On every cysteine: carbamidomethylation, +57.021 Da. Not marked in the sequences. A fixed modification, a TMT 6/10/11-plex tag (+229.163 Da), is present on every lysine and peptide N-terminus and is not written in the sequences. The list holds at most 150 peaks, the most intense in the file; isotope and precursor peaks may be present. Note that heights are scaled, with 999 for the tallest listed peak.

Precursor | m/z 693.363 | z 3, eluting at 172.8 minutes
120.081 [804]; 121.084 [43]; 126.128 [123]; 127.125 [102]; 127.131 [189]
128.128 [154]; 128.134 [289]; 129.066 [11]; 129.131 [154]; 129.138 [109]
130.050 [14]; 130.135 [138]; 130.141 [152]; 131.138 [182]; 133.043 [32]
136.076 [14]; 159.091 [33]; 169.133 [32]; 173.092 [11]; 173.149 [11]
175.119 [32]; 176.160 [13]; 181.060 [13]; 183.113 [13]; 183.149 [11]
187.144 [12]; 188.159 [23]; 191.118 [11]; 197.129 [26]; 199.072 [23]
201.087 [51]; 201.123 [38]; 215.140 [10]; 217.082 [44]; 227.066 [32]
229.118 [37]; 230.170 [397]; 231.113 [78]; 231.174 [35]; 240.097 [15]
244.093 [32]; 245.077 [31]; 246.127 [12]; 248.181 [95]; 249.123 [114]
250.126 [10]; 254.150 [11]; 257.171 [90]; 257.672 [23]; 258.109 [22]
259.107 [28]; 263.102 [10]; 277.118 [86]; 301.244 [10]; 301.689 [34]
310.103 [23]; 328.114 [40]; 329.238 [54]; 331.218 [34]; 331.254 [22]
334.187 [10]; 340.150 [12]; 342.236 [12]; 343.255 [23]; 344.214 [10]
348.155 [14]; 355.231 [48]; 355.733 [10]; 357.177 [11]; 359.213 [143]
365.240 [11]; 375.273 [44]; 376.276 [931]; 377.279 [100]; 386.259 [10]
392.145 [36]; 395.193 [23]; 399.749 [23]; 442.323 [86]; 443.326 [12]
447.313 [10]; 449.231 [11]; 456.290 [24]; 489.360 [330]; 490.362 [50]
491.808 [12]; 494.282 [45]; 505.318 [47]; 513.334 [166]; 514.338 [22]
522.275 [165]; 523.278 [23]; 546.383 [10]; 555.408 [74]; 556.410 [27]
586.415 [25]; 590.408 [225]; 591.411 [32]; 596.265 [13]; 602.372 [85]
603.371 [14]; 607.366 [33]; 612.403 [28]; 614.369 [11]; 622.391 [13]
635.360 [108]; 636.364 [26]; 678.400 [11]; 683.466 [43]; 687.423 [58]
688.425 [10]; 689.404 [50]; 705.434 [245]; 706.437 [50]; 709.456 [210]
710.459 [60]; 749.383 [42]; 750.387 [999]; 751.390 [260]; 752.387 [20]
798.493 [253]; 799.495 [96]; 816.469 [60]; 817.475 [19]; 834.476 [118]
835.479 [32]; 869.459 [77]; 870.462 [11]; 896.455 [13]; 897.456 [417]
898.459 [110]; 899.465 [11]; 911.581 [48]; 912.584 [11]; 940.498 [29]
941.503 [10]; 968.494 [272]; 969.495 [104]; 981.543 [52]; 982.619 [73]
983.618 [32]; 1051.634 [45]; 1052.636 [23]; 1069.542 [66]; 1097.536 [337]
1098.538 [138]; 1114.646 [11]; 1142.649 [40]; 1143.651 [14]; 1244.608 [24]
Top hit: EYLDFAEFEDTLK [99%]
Modifications: only the fixed ones
Elemental formula: C91[13C]8H146N16[15N]2O30
Monoisotopic mass: 2077.0661 Da
Intensity explained: 77%
Backbone bonds with an ion: 12 of 12
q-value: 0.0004
From protein: LisH domain-containing protein ARMC9 (ARMC9, Q7Z3E5)
Location: 17-29
Labelled peaks:
y1+: 376.276
y2+: 489.360
y3+: 590.408
y4+: 705.434
y5+: 834.476
y6+: 981.543
b1+: 359.213
b2+: 522.275
b3+: 635.360
b4+: 750.387
b5+: 897.456
b6+: 968.494
b7+: 1097.536
b8+: 1244.608
y4-H2O+: 687.423
y4-H2O++: 344.214
y5-H2O+: 816.469
a1+: 331.218
a2+: 494.282
a3+: 607.366
a5+: 869.459
a6+: 940.498
a7+: 1069.542
int AE-CO: 173.092
int TL-CO: 187.144
int TL-H2O: 197.129
int DT-H2O: 199.072
int AE: 201.087
int LD-CO: 201.123
int TL: 215.140
int DT: 217.082
int ED-H2O: 227.066
int LD: 229.118
int ED: 245.077
int EF-CO: 249.123
int EF-H2O: 259.107
int DF: 263.102
int EF: 277.118
int FAE: 348.155
int FED: 392.145
imm F: 120.081
imm Y: 136.076
tag ion: 230.170
tag reporter: 126.128
tag reporter: 127.125
tag reporter: 127.131
tag reporter: 128.128
tag reporter: 128.134
tag reporter: 129.131
tag reporter: 129.138
tag reporter: 130.135
tag reporter: 130.141
tag reporter: 131.138
imm F M+1: 121.084
tag ion M+1: 231.174
int EF-CO M+1: 250.126
y1+ M+1: 377.279
y2+ M+1: 490.362
b2+ M+1: 523.278
y3+ M+1: 591.411
b3+ M+1: 636.364
y4-H2O+ M+1: 688.425
y4+ M+1: 706.437
b4+ M+1: 751.390
b4+ M+2: 752.387
y5-H2O+ M+1: 817.475
y5+ M+1: 835.479
a5+ M+1: 870.462
b5+ M+1: 898.459
b5+ M+2: 899.465
a6+ M+1: 941.503
b6+ M+1: 969.495
b7+ M+1: 1098.538

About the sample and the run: Sampled organism(s): Homo sapiens. Recorded for this sample: material: lung tissue; clinical group: never-smoker lung adenocarcinoma without EGFR or ALK alteration; extract: tryptic peptides, high-pH reversed-phase fraction, global proteome; fraction: 4. The protease used was trypsin. Acquisition details: instrument Q Exactive, fragmentation HCD.